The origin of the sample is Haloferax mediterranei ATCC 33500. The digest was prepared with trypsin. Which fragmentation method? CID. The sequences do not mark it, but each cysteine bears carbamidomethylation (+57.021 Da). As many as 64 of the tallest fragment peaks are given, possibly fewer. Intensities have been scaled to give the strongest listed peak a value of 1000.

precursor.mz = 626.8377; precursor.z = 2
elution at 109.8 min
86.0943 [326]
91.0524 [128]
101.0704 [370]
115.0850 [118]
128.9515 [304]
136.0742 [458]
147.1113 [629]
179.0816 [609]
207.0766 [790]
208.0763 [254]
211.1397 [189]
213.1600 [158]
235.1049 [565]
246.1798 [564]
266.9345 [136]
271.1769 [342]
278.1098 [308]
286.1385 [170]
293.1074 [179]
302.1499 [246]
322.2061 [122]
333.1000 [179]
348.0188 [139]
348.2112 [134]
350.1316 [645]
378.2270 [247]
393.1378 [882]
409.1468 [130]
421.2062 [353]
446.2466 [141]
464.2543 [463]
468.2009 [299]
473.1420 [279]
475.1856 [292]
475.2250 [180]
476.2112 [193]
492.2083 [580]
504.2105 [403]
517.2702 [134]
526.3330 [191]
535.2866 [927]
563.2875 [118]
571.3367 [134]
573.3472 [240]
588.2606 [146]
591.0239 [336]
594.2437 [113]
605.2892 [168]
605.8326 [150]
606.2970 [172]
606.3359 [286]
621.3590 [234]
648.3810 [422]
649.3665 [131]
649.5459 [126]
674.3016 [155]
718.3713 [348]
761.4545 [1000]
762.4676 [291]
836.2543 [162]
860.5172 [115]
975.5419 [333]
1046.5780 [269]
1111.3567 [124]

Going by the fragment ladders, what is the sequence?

From precursor m/z 626.8377 and charge 2+, the neutral mass comes to 1251.661 Da.

The y ladder begins at 19.018 (water plus a proton) and is read from the C-terminus:
y1 147.1113: +128.0935 = K
y2 246.1798: +99.0685 = V
y4 464.2543: +218.0745 = possibly A + M(+15.99), or M + S
y5 535.2866: +71.0323 = A
y6 648.3810: +113.0944 = L/I
y7 761.4545: +113.0735 = L/I
y8 860.5172: +99.0627 = V
y9 975.5419: +115.0247 = D
y10 1046.5780: +71.0361 = A
From the last y ion up to MH+: 206.09 = Y with the terminal +43.01

Take a proton (1.007) as the start and read the b series from the N-terminus:
b1 207.0766: +206.0693 = Y with the terminal +43.01
b2 278.1098: +71.0332 = A
b3 393.1378: +115.0280 = D
b4 492.2083: +99.0705 = V
b5 605.2892: +113.0809 = L/I
b6 718.3713: +113.0821 = L/I

Result: (carb)-YADVLLA<218.0745>VK, incomplete where a mass is shown. Mass does not tell L from I, so L stands for either.

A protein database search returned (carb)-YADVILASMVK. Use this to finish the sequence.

Gap 218.0745 -> SM (218.073)
Whole peptide: calculated 1251.653 Da, measured 1251.661.

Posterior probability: 90%
Annotated peaks:
  86.0943 imm L/I
  136.0742 imm Y
  147.1113 y1
  179.0816 a1
  207.0766 b1
  213.1600 VI internal
  246.1798 y2
  278.1098 b2
  286.1385 ADV internal
  393.1378 b3
  446.2466 y4-H2O
  464.2543 y4
  492.2083 b4
  517.2702 y5-H2O
  535.2866 y5
  605.2892 b5
  648.3810 y6
  718.3713 b6
  761.4545 y7
  860.5172 y8
  975.5419 y9
  1046.5780 y10